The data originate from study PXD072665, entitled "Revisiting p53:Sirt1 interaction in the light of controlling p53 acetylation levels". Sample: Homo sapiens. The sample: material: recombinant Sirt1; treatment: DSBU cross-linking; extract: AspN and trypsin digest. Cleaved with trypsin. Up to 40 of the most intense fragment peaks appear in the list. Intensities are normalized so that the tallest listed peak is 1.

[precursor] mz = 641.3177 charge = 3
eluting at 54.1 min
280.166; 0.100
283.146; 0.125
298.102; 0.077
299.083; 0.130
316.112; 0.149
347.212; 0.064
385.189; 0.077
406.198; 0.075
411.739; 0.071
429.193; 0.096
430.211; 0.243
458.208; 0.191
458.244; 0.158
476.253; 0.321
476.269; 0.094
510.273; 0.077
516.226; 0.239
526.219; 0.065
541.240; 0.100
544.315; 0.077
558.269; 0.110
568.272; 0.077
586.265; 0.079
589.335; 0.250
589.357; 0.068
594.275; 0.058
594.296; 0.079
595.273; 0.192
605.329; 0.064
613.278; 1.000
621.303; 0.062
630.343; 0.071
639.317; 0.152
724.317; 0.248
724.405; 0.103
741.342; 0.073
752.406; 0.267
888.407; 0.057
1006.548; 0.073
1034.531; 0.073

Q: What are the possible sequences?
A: FAKEIYPGQFQPSLC(+57.02)H
How sure: 99%

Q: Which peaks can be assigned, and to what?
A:
- 316.11: y2
- 347.21: b3
- 406.20: int EIY
- 429.19: y3
- 430.21: int PGQF
- 458.21: int PSLC(+57.02)
- 458.24: b4-18
- 476.25: b4
- 516.23: y4
- 558.27: int PGQFQ
- 589.34: b5
- 595.27: y5-18
- 613.28: y5
- 724.32: y6-17
- 724.41: a6
- 741.34: y6
- 752.41: b6
- 888.41: y7
- 1034.53: b9

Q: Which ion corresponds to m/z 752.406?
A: The peak at m/z 752.406 is b6: the first 6 residues (FAKEIY), charge 1+.

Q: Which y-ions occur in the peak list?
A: y2, y3, y4, y5, y6 and y7.

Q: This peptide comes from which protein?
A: NAD-dependent protein deacetylase sirtuin-1 (SIRT1, Q96EB6), residues 312 to 327.

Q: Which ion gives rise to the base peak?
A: The identity of the m/z 613.278 peak is y5: the last 5 residues (PSLCH), charge 1+.